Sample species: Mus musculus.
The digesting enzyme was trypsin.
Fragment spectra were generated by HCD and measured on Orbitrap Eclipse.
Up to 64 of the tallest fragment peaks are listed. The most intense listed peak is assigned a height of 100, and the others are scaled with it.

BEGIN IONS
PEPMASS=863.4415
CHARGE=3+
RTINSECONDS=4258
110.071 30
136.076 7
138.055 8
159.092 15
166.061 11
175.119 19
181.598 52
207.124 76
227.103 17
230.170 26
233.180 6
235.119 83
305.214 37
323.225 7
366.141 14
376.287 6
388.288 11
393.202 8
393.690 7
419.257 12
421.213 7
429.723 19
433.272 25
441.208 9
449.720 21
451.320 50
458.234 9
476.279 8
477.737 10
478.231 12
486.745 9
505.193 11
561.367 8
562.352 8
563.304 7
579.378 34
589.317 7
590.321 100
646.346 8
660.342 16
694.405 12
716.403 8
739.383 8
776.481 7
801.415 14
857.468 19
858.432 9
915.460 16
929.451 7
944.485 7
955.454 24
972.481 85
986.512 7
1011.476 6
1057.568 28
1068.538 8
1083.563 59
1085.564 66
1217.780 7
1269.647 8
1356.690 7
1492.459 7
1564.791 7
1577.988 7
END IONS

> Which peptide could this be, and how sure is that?
[TMTpro]-NGNPNGGGLPHWPEYDQK[TMTpro] [high, 99%]

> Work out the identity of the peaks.
| m/z | ion |
|---|---|
| 451.320 | y1 |
| 579.378 | y2 |
| 694.405 | y3 |
| 857.468 | y4 |
| 986.512 | y5 |
| 1083.563 | y6 |
| 1269.647 | y7 |
| 419.257 | b1 |
| 476.279 | b2 |
| 590.321 | b3 |
| 801.415 | b5 |
| 858.432 | b6 |
| 915.460 | b7 |
| 972.481 | b8 |
| 1085.564 | b9 |
| 660.342 | b11++ |
| 561.367 | y2-H2O |
| 562.352 | y2-NH3 |
| 955.454 | b8-NH3 |
| 1068.538 | b9-NH3 |
| 944.485 | a8 |
| 1057.568 | a9 |
| 207.124 | internal PH-CO |
| 227.103 | internal PE |
| 235.119 | internal PH |
| 505.193 | internal PEYD |
| 110.071 | immonium H |
| 136.076 | immonium Y |
| 159.092 | immonium W |
| 305.214 | cleaved tag |

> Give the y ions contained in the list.
y1, y2, y3, y4, y5, y6 and y7.

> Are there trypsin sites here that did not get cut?
None present.

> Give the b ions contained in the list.
b1, b2, b3, b5, b6, b7, b8, b9 and b11.

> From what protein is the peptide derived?
Carboxylesterase 1D (Ces1d, Q8VCT4), residues 504 to 521.